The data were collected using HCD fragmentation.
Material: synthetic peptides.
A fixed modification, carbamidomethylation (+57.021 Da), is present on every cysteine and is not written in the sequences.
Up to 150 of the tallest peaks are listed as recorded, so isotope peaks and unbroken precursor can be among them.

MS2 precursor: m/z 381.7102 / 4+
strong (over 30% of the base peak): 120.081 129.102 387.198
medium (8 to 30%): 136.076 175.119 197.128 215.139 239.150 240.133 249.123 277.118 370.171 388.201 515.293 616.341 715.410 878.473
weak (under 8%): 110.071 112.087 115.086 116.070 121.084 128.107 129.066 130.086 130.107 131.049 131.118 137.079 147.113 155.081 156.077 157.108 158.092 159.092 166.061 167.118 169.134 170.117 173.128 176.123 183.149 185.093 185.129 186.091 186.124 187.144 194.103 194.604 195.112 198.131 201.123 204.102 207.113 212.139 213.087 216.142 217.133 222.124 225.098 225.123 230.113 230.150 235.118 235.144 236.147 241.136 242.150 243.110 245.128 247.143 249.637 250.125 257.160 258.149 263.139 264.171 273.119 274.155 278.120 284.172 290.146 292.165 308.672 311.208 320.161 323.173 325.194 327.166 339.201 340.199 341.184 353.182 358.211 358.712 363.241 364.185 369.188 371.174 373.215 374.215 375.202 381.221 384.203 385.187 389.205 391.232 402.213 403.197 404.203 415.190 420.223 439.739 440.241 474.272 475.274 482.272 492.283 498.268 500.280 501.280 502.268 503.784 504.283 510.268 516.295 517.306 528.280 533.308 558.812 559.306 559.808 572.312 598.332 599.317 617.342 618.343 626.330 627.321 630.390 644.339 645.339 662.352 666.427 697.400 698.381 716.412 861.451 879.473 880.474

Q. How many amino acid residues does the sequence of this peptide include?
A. It has 12 residues.

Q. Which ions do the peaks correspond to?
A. Imm-R-NH3 = 112.087; Imm-F = 120.081; Imm-F iso1 = 121.084; Imm-Y = 136.076; Imm-Y iso1 = 137.079; y(1)-H2O = 157.108; y(1)-NH3 = 158.092; internal-VT-CO = 173.128; y(1) = 175.119; y(1) iso1 = 176.123; internal-PD-CO = 185.093; y(3)^2+ = 194.103; y(3)^2+ iso1 = 194.604; internal-VT = 201.123; internal-TK-H2O = 212.139; internal-PD = 213.087; internal-TK = 230.150; internal-YV-CO = 235.144; internal-YV-CO iso1 = 236.147; internal-IQ = 242.150; a(2) = 249.123; y(4)-NH3^2+ = 249.637; a(2) iso1 = 250.125; internal-QK = 257.160; y(4)^2+ = 258.149; internal-YV = 263.139; internal-KY-CO = 264.171; y(2)-NH3 = 273.119; b(2) = 277.118; b(2) iso1 = 278.120; y(2) = 290.146; internal-KY = 292.165; y(5)^2+ = 308.672; internal-KPD = 341.184; y(6)^2+ = 358.211; y(6)^2+ iso1 = 358.712; internal-YVT = 364.185; y(3)-H2O = 369.188; y(3)-NH3 = 370.171; y(3)-NH3 iso1 = 371.174; y(3) = 387.198; y(3) iso1 = 388.201; y(3) iso2 = 389.205; internal-KYV = 391.232; internal-QKY = 420.223; y(7)^2+ = 439.739; y(7)^2+ iso1 = 440.241; internal-KYVT = 492.283; y(4)-NH3 = 498.268; y(8)^2+ = 503.784; y(8)^2+ iso1 = 504.283; y(4) = 515.293; y(4) iso1 = 516.295; internal-IQKY = 533.308; y(9)-H2O^2+ = 558.812; y(9)-NH3^2+ = 559.306; y(9)-NH3^2+ iso1 = 559.808; y(5)-H2O = 598.332; y(5)-NH3 = 599.317; y(5) = 616.341; y(5) iso1 = 617.342; y(5) iso2 = 618.343; y(6)-H2O = 697.400; y(6)-NH3 = 698.381; y(6) = 715.410; y(6) iso1 = 716.412; y(7)-NH3 = 861.451; y(7) = 878.473; y(7) iso1 = 879.473; y(7) iso2 = 880.474

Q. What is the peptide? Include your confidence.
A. FEIQKYVTKPDR
Match probability: 99%

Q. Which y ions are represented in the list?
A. y1, y2, y3, y4, y5, y6, y7 and y8.

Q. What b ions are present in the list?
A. b2.